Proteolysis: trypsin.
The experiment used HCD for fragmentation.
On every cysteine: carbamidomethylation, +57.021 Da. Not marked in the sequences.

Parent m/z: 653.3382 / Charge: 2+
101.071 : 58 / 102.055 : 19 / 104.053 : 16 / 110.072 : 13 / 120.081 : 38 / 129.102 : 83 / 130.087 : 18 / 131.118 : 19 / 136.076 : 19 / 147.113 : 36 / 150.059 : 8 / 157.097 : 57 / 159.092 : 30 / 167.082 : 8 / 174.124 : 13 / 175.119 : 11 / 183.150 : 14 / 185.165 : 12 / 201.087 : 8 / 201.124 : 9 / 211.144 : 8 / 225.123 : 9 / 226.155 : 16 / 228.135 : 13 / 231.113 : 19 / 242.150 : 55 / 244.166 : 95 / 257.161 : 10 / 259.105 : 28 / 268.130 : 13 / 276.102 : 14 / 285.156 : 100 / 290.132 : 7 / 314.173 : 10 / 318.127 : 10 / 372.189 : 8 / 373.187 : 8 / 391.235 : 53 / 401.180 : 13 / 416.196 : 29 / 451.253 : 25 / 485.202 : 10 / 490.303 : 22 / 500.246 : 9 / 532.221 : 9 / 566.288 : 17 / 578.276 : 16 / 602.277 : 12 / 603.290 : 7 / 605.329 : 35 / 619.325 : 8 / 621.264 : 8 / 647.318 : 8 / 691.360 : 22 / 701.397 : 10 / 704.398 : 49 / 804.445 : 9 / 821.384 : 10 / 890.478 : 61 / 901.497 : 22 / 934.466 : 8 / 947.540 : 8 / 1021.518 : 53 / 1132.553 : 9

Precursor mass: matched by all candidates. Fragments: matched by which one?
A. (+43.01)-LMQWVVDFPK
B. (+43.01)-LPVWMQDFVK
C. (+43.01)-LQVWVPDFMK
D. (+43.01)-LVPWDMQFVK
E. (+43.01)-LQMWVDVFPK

Best fit: E

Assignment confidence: 0.99
Explained peaks: 101.071 immonium Q, 104.053 immonium M, 120.081 immonium F, 129.102 a1, 130.087 y1-NH3, 147.113 y1, 157.097 b1, 159.092 immonium W, 226.155 y2-H2O, 244.166 y2, 257.161 a2, 268.130 b2-NH3, 285.156 b2, 290.132 internal-MW-CO, 314.173 internal-VDV, 318.127 internal-MW, 391.235 y3, 401.180 internal-WVD, 416.196 b3, 490.303 y4, 532.221 internal-MWVD, 566.288 y9-H2O++, 602.277 b4, 605.329 y5, 704.398 y6, 890.478 y7, 1021.518 y8, 1132.553 y9-NH3